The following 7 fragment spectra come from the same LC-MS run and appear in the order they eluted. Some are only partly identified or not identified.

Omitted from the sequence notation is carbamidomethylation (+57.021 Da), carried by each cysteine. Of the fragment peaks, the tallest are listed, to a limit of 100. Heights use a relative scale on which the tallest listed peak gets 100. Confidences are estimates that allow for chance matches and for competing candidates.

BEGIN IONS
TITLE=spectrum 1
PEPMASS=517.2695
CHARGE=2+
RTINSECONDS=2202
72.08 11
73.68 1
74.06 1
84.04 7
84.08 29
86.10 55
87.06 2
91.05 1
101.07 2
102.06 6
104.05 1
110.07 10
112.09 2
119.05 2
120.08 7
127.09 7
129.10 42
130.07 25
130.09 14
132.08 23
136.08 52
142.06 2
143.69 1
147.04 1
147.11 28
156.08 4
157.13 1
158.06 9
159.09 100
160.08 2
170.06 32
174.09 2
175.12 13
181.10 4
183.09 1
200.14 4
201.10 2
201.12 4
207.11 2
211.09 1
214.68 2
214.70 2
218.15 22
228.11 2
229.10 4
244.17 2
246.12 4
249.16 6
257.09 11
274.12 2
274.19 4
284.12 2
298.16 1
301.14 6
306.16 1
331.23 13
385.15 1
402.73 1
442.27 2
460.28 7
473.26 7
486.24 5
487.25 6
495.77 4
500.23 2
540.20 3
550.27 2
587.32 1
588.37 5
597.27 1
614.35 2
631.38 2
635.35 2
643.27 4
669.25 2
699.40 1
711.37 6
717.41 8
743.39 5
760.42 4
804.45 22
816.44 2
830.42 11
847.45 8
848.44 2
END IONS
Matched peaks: y1 +K 147.11; y2 +A 218.15; y3 +I 331.23; y4 +E 460.28; y5 +K[+43.0058] 631.38; y6 +E 760.42; y7 +S 847.45; b2 +WS 274.12; y1-18 129.10; y1-17 130.09; y2-18 200.14; y2-17 201.12; y4-18 442.27; y5-17 614.35; y6-17 743.39; y7-17 830.42; b3-18 385.15; a2 246.12; Imm-E-18 84.04; Imm-K-17 84.08; Imm-L/I 86.10; Imm-E 102.06; Imm-W 159.09
Proposed peptide: WSEK[+43.0058]EIAK
P(correct): 90%
Elemental formula: C46H72N12O15
Calculated monoisotopic mass: 1032.5240 Da
Precursor error: +0.4 ppm
Residues whose order the peaks leave open: none

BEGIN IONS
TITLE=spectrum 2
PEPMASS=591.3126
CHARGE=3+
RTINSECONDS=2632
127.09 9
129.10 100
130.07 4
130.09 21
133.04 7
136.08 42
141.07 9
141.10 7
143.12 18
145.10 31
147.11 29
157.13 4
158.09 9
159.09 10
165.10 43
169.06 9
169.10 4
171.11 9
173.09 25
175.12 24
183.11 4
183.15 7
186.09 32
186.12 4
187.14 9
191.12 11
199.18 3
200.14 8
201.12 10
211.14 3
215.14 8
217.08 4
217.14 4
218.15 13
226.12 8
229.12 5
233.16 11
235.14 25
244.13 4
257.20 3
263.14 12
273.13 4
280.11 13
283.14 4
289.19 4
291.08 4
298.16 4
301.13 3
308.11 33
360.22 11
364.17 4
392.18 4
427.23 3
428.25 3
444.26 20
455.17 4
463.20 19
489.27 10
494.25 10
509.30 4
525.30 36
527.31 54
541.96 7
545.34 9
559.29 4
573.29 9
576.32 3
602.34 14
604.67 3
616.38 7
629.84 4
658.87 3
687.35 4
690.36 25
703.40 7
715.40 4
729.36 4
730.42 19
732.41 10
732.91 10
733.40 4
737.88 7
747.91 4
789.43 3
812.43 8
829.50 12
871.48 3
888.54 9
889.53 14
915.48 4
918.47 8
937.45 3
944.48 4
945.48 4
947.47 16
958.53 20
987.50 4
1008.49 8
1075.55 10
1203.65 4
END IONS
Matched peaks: y1 +K 147.11; y2 +A 218.15; y3 +A 289.19; y3^2+ 145.10; y4 +A 360.22; y5 +E 489.27; y7 +TL 703.40; y9 +DE 947.47; y10 +K 1075.55; y11 +K 1203.65; y12^2+ +I 658.87; y13^2+ +F 732.41; y14^2+ +C 812.43; b2 +FC 308.11; b3 +F 455.17; y1-18 129.10; y1-17 130.09; y2-18 200.14; y2-17 201.12; a2 280.11; Imm-C(cam) 133.04; y13^2+ iso1 732.91
Proposed peptide: FCFIKKDETLEAAAK at M+1
P(correct): 99%
Elemental formula: C80H127N19O24S
Calculated monoisotopic mass: 1769.9022 Da
Residues whose order the peaks leave open: D7-E8, T9-L10

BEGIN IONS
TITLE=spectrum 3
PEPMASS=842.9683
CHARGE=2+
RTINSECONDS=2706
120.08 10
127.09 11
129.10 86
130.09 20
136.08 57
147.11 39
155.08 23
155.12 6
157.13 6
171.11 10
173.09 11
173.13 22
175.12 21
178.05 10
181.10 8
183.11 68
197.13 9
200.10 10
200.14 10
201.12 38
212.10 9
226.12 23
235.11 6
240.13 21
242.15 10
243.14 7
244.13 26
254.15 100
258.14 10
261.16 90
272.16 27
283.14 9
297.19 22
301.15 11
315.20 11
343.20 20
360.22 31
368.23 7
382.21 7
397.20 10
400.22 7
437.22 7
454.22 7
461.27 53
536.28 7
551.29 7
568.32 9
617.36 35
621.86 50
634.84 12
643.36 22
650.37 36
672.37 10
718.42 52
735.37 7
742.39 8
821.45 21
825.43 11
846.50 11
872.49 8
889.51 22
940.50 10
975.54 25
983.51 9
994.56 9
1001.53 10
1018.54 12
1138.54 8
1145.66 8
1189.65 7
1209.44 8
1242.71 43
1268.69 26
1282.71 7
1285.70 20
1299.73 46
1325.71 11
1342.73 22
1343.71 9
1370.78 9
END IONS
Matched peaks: y1 +K 147.11; y2 +N 261.16; y3 +V 360.22; y4 +T 461.27; y6 +GV 617.36; y7 +T 718.42; y8 +K[+43.0058] 889.51; y9 +E 1018.54; y12 +PGL 1285.70; y12^2+ 643.36; y13 +G 1342.73; b2 +VT 201.12; b3 +A 272.16; b4 +A 343.20; b5 +G 400.22; b14 1325.71; y1-18 129.10; y1-17 130.09; y2-17 244.13; y8-17 872.49; y9-17 1001.53; y12-17 1268.69; y12-17^2+ 634.84; b2-18 183.11; b3-18 254.15; b5-18 382.21; b7-18 536.28; a2 173.13; a4 315.20; internal GP-28 127.09; internal GP 155.08; internal GL 171.11; internal TA 173.09; internal AAG 200.10; internal GPG 212.10; internal AGP 226.12; internal TGV-18 240.13; internal TGV 258.14; internal AGPG 283.14; internal EK[+43.0058] 301.15; internal PGLE 397.20
Proposed peptide: VTAAGPGLEK[+43.0058]TGVTVNK
P(correct): 90%
Elemental formula: C72H125N21O25
Calculated monoisotopic mass: 1683.9155 Da
Precursor error: +3.9 ppm
Residues whose order the peaks leave open: V1-T2, P6-L8, G12-V13

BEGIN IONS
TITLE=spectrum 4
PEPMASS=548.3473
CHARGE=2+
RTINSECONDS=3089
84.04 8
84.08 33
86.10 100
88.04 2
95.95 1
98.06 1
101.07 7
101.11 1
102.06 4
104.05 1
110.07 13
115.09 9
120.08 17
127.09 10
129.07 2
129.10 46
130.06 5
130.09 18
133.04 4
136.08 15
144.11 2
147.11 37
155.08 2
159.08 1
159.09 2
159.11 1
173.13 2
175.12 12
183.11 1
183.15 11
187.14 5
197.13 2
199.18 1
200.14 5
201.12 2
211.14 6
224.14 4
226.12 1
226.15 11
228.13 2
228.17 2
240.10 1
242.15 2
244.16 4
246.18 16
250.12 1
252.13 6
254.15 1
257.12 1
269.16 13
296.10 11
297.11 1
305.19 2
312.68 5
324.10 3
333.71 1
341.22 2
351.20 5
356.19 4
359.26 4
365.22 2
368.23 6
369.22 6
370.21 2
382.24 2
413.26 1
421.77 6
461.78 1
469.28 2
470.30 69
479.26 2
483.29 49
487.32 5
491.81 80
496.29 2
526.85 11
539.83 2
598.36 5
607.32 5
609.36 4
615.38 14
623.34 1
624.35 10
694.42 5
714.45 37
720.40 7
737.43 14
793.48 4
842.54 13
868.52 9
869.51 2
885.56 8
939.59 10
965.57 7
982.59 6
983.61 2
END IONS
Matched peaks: y1 +K 147.11; y2 +V 246.18; y3 +L 359.26; y4 +Q 487.32; y4^2+ 244.16; y5 +Q 615.38; y6 +V 714.45; y7 +K[+43.0058] 885.56; y8 +P 982.59; y8^2+ 491.81; b2 +IP 211.14; b3 +K[+43.0058] 382.24; b5 +VQ 609.36; b5^2+ 305.19; b6 +Q 737.43; b6^2+ 369.22; y1-18 129.10; y1-17 130.09; y2-18 228.17; y4-17 470.30; y5-17 598.36; y7-17 868.52; y8-17 965.57; y8-17^2+ 483.29; b3-17 365.22; b6-17 720.40; a2 183.15; precursor-17^2+ 539.83; internal VQ-28 200.14; internal VQ 228.13; internal QL 242.15; internal QQ 257.12; internal PK[+43.0058] 269.16; internal QLV 341.22; internal VQQ 356.19; internal PK[+43.0058]V 368.23; internal QQL 370.21; internal VQQL 469.28; internal PK[+43.0058]VQ 496.29; internal PK[+43.0058]VQQ 624.35; Imm-Q-17 84.04; Imm-K-17 84.08; Imm-L/I 86.10; Imm-Q 101.07; Imm-K 101.11
Proposed peptide: IPK[+43.0058]VQQLVK
P(correct): 50%
Next best: [+43.0058]-IPKVQQLVK, probability 35%; another sequence or form, probability 15%
The doubt is over which residue is modified.

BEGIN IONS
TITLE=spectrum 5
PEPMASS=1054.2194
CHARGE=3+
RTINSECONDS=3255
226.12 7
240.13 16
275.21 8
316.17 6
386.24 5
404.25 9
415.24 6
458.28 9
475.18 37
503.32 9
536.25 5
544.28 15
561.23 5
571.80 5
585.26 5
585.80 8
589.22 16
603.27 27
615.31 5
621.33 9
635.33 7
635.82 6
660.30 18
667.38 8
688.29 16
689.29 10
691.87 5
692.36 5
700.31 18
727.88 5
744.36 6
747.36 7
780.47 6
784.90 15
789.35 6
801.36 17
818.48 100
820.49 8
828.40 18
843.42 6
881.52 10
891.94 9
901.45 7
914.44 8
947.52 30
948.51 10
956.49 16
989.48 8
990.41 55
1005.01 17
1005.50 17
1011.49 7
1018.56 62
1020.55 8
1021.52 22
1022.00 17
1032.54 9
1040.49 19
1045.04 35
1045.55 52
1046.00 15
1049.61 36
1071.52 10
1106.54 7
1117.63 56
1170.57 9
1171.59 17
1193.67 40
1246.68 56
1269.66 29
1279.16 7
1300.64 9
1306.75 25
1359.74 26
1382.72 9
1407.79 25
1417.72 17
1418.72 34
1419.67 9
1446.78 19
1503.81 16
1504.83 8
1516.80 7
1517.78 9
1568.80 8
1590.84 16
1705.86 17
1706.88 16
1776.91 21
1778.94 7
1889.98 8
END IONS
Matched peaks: y2 +KK 275.21; y3 +E 404.25; y4 +V 503.32; y7 +PFA 818.48; y8 +E 947.52; y9 +A 1018.56; y10 +V 1117.63; y11 +E 1246.68; y12 +L 1359.74; y13 +S 1446.78; y14 +G 1503.81; y15 +S 1590.84; y16 +D 1705.86; y17 +A 1776.91; y18 +I 1889.98; b5 475.18; b6 +K 603.27; b7 +P 700.31; b8 +Q 828.40; b9 +K 956.49; b10 +D 1071.52; b10^2+ 536.25; b11 +V 1170.57; b11^2+ 585.80; b12 +V 1269.66; b12^2+ 635.33; b13 +I 1382.72; b13^2+ 691.87; b15 +AD 1568.80; b15^2+ 784.90; b20^2+ 1021.52; b22^2+ +VA 1106.54; y3-18 386.24; y11-17^2+ 615.31; b6-18 585.26; b18-17^2+ 891.94; internal PQ 226.12; internal PFA 316.17; internal PFAV 415.24; internal PFAVE 544.28; internal PQKDVV 667.38; b13^2+ iso1 692.36
Proposed peptide: TGSNDKPQKDVVIADSGSLEVAEPFAVEKK at M+2
P(correct): 99%
Elemental formula: C137H224N36O49
Calculated monoisotopic mass: 3157.6143 Da
Residues whose order the peaks leave open: T1-D5, P24-A26

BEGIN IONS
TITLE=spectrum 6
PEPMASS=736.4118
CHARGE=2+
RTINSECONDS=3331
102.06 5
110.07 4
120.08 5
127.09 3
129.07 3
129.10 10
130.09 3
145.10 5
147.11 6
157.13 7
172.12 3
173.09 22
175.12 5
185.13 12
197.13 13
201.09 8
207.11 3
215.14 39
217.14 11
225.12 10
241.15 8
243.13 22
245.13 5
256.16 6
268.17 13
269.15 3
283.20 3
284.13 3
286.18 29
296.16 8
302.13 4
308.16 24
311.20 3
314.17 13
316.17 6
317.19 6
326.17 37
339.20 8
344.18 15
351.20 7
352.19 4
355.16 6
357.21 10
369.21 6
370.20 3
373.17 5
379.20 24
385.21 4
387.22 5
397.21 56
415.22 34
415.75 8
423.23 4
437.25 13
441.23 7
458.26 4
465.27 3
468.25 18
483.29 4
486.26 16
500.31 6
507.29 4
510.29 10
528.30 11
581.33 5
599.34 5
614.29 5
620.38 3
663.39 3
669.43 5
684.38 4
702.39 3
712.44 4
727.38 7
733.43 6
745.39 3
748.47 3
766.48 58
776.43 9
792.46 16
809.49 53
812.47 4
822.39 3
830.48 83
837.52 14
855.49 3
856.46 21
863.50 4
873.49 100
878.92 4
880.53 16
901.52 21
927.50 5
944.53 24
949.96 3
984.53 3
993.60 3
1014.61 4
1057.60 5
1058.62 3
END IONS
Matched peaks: y1 +K 147.11; y6 776.43; y7 +P 873.49; y7^2+ 437.25; y8 +A 944.53; y9 +L 1057.60; b2 +EI 243.13; b3 +T 344.18; b4 +A 415.22; b5 +L 528.30; b6 +A 599.34; y1-18 129.10; y1-17 130.09; y6-64 712.44; y7-64 809.49; y7-17 856.46; y8-64 880.53; y8-17 927.50; b2-18 225.12; b3-18 326.17; b4-18 397.21; b5-18 510.29; b6-18 581.33; a1 102.06; a2 215.14; a4 387.22; a5 500.31; internal ALA 256.16; internal ITA-18 268.17; internal ITA 286.18; internal PPT 296.16; internal TALA 357.21; internal PPTM[+15.9949]K[+43.0058] 614.29; internal PPTM[+15.9949]K[+43.0058]I 727.38
Proposed peptide: EITALAPPTM[+15.9949]K[+43.0058]IK
P(correct): 85%
Next best: another sequence or form, probability 15%
Elemental formula: C65H114N16O20S
Calculated monoisotopic mass: 1470.8116 Da
Precursor error: -1.7 ppm
Residues whose order the peaks leave open: E1-I2, P8-I12

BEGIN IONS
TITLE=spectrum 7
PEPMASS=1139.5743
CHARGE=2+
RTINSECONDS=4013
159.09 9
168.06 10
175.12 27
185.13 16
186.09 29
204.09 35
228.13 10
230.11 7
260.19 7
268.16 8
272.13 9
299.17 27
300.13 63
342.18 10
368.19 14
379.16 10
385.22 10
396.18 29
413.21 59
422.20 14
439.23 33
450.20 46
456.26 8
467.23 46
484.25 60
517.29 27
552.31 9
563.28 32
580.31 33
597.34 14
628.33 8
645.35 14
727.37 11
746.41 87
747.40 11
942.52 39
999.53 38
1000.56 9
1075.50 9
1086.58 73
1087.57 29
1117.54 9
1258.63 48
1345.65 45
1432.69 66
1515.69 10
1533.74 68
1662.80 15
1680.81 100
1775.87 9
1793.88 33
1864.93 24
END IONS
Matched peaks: y2 +LK 260.19; y4 +EQ 517.29; y5 +Q 645.35; y6 +T 746.41; y8 +PV 942.52; y9 +G 999.53; y10 +S 1086.58; y12 +GD 1258.63; y13 +S 1345.65; y15 +TS 1533.74; y16 +F 1680.81; y17 +I 1793.88; y18 +A 1864.93; b2 +AN 186.09; b3 +N 300.13; b4 +L 413.21; b5 +A 484.25; b6 +I 597.34; b15 1432.69; y5-17 628.33; y16-18 1662.80; y17-18 1775.87; b4-17 396.18; b5-17 467.23; b6-17 580.31; b7-17 727.37; a3 272.13; a4 385.22; a5 456.26; internal LA 185.13; internal NL 228.13; internal TQ 230.11; internal NLA 299.17; internal NNL 342.18
Proposed peptide: ANNLAIFTSSGDSGPVTQEQLK at M+1
P(correct): 99%
Elemental formula: C97H157N27O36
Calculated monoisotopic mass: 2276.1285 Da
Residues whose order the peaks leave open: A1-N2, T8-S9, G11-D12, E19-Q20, L21-K22

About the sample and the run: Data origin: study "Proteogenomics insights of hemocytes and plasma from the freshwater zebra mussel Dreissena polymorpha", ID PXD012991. Organism(s): Dreissena polymorpha. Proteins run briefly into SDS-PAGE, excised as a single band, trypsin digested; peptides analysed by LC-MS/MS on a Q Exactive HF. Digestion of the proteins employed trypsin.